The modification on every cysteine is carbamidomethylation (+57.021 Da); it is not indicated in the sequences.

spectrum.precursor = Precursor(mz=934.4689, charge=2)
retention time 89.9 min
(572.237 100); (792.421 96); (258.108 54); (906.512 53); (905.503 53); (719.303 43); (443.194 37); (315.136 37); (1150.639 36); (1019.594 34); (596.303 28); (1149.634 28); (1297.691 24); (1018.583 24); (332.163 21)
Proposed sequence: LAM(+15.99)Q(-17.03)EFMILPVGASSFK, medium, 70%; anything else, very low, 30%
Precursor neutral mass: 1866.923 Da
Identified fragments: 332.163: b3, 443.194: b4, 572.237: b5, 596.303: y6, 719.303: b6, 792.421: y8, 905.503: y9, 906.512: y9 M+1, 1018.583: y10, 1149.634: y11, 1150.639: y11 M+1

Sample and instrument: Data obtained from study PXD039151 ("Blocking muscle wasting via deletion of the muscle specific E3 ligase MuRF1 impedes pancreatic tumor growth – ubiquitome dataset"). The biological material was derived from Mus musculus. Tibialis anterior muscles pooled per group (3-6 mice), proteins extracted and trypsin digested, diGly (K-ε-GG) peptides enriched with the PTMScan Ubiquitin Remnant Motif kit, LC-MS/MS on Orbitrap Fusion Lumos. Recorded for this sample: material: tibialis anterior muscle (pooled); extract: diGly (K-ε-GG) ubiquitin remnant peptide enrichment. Digestion: trypsin. MS2 spectra: HCD, acquired on Orbitrap Fusion Lumos.